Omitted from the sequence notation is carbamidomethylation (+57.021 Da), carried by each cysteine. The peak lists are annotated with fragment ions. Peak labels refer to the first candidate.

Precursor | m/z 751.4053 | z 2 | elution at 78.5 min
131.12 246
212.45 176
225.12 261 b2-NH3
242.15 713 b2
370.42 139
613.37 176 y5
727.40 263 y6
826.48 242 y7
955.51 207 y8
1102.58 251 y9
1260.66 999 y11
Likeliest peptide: LQGTFEVNPELVR 0.99
Calculated monoisotopic mass: 1500.7936 Da; Measured neutral mass: 1500.796 Da

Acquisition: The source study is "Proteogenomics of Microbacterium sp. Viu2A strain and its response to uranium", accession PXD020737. Derived from Microbacterium sp. Conditions of this sample: strain: Viu2A. Protease used: trypsin. Recorded on Q Exactive HF.